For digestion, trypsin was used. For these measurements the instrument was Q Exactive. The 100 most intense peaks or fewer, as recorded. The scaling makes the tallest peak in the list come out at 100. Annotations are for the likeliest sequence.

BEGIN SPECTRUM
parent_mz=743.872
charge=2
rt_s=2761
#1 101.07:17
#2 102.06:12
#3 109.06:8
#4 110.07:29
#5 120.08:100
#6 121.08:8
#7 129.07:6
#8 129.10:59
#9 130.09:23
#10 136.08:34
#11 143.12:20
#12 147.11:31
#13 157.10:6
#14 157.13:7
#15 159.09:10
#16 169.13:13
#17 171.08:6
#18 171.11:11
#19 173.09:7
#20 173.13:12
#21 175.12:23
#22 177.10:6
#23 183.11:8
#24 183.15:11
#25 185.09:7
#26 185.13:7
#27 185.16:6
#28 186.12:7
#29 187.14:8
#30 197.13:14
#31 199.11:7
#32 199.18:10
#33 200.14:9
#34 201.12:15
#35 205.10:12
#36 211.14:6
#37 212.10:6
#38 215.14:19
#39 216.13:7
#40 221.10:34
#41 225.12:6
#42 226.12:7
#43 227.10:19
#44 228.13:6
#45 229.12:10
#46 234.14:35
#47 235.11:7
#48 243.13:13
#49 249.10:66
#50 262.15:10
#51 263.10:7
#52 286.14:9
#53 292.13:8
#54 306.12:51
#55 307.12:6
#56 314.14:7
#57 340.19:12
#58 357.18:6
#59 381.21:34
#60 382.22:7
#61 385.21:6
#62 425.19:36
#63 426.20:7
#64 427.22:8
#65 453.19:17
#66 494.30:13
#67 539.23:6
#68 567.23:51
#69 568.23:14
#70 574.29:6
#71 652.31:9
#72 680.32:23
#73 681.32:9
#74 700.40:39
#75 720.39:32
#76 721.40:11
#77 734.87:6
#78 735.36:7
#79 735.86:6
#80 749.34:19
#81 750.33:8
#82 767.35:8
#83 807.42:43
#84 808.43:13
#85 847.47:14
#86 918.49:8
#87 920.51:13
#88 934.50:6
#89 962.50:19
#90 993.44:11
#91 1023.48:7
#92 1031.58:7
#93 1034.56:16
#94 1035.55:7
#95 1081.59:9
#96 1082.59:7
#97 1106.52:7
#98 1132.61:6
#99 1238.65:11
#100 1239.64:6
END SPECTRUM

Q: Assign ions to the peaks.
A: Imm-Q at 101.07, Imm-E at 102.06, Imm-H at 110.07, Imm-F at 120.08, Imm-F M+1 at 121.08, y1-H2O+ at 129.10, y1-NH3+ at 130.09, y1+ at 147.11, int. SP-CO at 157.10, int. IS-CO at 173.13, int. GF-CO at 177.10, int. IS-H2O at 183.11, int. SP at 185.09, int. PE-CO at 199.11, int. NI-CO at 200.14, int. IS at 201.12, int. GF at 205.10, int. EI-CO at 215.14, y2-H2O+ at 216.13, a2+ at 221.10, int. EI-H2O at 225.12, int. PE at 227.10, int. NI at 228.13, y2+ at 234.14, int. FS at 235.11, int. EI at 243.13, b2+ at 249.10, b3+ at 306.12, b3+ M+1 at 307.12, int. SPE at 314.14, int. PEI at 340.19, y3+ at 381.21, y3+ M+1 at 382.22, a4+ at 425.19, a4+ M+1 at 426.20, int. ISPE at 427.22, b4+ at 453.19, y4+ at 494.30, a5+ at 539.23, b5+ at 567.23, b5+ M+1 at 568.23, int. PEIFS at 574.29, b6+ at 680.32, b6+ M+1 at 681.32, y6+ at 720.39, y6+ M+1 at 721.40, p-H2O++ at 734.87, p-NH3++ at 735.36, b7-H2O+ at 749.34, b7+ at 767.35, y7+ at 807.42, y7+ M+1 at 808.43, y8+ at 920.51, b9+ at 993.44, y9+ at 1034.56, b10+ at 1106.52, y11+ at 1238.65, y11+ M+1 at 1239.64

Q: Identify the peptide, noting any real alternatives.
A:
1. (-17.03)-QHGFNISPEIFSK, probability 0.99

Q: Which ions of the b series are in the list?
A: b2, b3, b4, b5, b6, b7, b9 and b10.

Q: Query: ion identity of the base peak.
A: m/z 120.08 = Imm-F; the immonium ion of phenylalanine.

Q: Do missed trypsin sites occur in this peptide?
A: Missed sites: 0.